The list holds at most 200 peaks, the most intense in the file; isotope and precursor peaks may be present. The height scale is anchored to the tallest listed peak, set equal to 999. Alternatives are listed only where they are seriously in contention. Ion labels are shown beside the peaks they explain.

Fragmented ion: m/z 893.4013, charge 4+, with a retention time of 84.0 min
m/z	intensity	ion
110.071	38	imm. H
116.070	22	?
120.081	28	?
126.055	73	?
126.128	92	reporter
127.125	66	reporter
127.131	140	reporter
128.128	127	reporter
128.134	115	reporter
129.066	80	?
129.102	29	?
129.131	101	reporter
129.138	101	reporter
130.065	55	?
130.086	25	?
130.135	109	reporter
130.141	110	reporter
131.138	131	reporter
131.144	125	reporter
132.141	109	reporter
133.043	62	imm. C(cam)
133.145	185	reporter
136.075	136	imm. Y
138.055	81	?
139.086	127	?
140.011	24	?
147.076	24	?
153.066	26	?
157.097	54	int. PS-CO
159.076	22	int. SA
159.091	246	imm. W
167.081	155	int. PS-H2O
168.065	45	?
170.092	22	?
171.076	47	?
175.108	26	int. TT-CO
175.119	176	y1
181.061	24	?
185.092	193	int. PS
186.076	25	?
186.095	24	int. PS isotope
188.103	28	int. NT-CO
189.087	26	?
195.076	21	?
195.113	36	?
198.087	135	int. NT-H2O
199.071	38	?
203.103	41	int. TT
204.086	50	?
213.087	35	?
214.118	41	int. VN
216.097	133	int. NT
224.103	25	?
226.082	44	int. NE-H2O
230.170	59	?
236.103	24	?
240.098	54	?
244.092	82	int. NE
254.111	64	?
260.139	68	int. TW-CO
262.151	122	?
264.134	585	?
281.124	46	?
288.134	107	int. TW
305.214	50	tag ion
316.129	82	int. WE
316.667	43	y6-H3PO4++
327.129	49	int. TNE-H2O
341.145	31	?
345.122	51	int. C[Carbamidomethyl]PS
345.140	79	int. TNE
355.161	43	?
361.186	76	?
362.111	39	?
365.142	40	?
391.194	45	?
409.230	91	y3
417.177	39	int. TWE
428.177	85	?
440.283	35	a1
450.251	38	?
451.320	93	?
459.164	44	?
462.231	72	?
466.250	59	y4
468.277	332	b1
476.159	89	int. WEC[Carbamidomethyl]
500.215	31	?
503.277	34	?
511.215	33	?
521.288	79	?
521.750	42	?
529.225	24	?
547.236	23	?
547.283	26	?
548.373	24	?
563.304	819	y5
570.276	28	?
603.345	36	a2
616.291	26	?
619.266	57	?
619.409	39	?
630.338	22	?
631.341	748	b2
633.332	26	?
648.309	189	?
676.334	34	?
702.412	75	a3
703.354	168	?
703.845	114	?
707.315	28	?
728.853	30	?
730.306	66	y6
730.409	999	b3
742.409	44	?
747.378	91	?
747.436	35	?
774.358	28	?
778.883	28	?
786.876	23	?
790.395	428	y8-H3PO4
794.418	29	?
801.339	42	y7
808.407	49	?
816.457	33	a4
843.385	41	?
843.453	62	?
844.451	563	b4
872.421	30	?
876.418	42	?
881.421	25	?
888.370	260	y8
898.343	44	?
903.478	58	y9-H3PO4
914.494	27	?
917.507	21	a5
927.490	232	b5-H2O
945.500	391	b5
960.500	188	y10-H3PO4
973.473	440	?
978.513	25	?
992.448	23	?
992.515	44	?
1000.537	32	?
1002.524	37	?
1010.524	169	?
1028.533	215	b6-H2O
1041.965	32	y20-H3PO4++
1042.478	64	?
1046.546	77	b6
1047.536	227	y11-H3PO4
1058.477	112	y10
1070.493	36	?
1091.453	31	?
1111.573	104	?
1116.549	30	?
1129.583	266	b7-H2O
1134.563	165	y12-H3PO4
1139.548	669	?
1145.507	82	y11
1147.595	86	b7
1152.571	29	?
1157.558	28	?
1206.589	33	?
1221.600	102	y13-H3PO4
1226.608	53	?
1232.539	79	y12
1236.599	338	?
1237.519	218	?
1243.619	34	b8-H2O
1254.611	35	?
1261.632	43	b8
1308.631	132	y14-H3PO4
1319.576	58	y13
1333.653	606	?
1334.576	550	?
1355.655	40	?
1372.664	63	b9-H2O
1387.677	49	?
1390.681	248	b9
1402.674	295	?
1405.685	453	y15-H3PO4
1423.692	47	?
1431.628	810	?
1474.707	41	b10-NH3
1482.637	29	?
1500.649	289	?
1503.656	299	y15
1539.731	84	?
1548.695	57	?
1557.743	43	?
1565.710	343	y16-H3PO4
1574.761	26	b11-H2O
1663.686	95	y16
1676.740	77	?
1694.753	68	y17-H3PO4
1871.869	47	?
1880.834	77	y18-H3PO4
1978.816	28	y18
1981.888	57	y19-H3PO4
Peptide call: [TMTpro]-YYVNTTTNETTWEC[Carbamidomethyl]PSSSSGISAS[Phospho]PGPHR (confident, 98%)
PTMs: a TMTpro tag on the N-terminus, carbamidomethylation on C14 and phosphorylation on S24; Formula: C143[13C]7H226N39[15N]2O56PS; Theoretical neutral mass: 3569.5731 Da; Error: +0.8 ppm; Matched intensity: 57%; Bond coverage: 23 of 28; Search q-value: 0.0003; From protein: Growth arrest-specific protein 7 (Gas7, A0A8I5ZM72); Protein's organism: Rattus norvegicus; Measured neutral mass: 3569.576 Da

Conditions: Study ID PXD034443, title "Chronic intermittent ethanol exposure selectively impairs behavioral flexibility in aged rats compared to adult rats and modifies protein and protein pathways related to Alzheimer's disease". The sample analysed here came from Rattus norvegicus. The digest was prepared with trypsin. Acquired on Q Exactive HF.